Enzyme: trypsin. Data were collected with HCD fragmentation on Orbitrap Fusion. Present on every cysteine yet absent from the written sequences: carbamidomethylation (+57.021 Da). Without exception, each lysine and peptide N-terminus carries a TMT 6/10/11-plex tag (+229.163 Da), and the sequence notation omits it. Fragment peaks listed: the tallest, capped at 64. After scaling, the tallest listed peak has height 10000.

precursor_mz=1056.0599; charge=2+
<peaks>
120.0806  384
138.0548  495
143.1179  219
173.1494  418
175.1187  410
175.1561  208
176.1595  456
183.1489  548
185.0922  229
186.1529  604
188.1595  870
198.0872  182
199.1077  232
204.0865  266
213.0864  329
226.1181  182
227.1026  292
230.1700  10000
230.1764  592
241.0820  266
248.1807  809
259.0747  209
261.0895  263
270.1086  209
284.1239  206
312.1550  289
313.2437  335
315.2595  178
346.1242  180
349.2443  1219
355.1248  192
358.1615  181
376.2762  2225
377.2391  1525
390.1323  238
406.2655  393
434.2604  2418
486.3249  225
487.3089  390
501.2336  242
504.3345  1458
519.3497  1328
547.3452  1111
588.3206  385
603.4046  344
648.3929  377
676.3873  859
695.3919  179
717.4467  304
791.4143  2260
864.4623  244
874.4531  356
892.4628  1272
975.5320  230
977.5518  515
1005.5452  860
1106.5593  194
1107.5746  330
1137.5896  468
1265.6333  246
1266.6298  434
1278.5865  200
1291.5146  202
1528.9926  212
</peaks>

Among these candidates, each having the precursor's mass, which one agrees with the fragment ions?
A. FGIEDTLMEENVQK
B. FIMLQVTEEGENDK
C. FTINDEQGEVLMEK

Candidate A: FGIEDTLMEENVQK.

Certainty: very high
Peak annotations: 230.17 [whole tag]; 434.26 [b2+]; 791.41 [b5+]; 376.28 [y1+]; 377.24 [b1+]; 504.33 [y2+]; 519.35 [a3+]; 892.46 [b6+]; 349.24 [a1+]; 547.35 [b3+]; 1005.55 [b7+]; 676.39 [b4+]; 977.55 [a7+]; 406.27 [a2+]; 487.31 [y2-NH3+]; 120.08 [F immonium]; 648.39 [a4+]; 874.45 [b6-H2O+]; 603.40 [y3+]; 717.45 [y4+]; 261.09 [internal-ME]; 1265.63 [b9+]; 864.46 [a6+]; 390.13 [internal-MEE]; 975.53 [y6+]; 486.32 [y2-H2O+]; 358.16 [internal-IED]; 346.12 [internal-EDT]